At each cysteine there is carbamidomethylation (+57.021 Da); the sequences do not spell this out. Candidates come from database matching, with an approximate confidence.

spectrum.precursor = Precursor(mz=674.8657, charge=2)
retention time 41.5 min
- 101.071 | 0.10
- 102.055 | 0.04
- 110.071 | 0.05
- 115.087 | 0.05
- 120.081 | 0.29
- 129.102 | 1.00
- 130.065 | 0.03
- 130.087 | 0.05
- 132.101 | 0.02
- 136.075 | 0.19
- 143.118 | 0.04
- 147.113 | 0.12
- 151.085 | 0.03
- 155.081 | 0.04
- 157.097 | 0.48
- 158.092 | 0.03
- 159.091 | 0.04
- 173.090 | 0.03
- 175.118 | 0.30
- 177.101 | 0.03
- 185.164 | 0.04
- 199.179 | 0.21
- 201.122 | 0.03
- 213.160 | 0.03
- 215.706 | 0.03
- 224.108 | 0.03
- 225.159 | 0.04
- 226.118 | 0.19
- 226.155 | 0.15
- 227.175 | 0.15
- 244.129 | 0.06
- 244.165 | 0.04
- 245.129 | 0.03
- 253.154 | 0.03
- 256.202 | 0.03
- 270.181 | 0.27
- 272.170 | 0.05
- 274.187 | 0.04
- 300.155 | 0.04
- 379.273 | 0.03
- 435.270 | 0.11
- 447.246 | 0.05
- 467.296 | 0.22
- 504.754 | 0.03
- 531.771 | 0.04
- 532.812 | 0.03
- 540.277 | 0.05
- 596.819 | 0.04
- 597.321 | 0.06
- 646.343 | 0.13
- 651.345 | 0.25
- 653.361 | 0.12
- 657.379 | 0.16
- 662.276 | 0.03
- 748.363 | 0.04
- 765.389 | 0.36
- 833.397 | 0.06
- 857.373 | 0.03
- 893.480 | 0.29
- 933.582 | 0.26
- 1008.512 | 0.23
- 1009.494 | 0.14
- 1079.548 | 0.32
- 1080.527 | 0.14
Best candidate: [+43.0058]-LLADKNSELFR
Est. probability: 99%
Modifications: carbamylation on the N-terminus
Formula: C59H97N17O19
Calculated mass: 1347.7147 Da
Error: +1.6 ppm
Bonds covered: 8 of 10
Protein: DIS3-like exonuclease 2 (DIS3L2, Q8IYB7)
Location: 253-263
Taxon: Homo sapiens
Peak assignments:
ion	m/z
imm(E)	102.055
imm(F)	120.081
a1	129.102
b1	157.097
y1-NH3	158.092
y1	175.118
int. DK	244.129
b2	270.181
int. LAD	300.155
y3	435.270
y7++	447.246
y8++	504.754
y9++	540.277
y10++	596.819
y10++ isotope	597.321
y5	651.345
y6-NH3	748.363
y6	765.389
y7	893.480
y8	1008.512
y9	1079.548

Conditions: The biological source of the sample is Homo sapiens. Sample details: material: lung tissue; clinical group: lung squamous cell carcinoma tumor; method: label-free LC-MS/MS, Q Exactive, basic reversed-phase fractionation; fraction: bRPLC fraction 09. Enzyme used for proteolysis: trypsin. Fragmentation technique: HCD.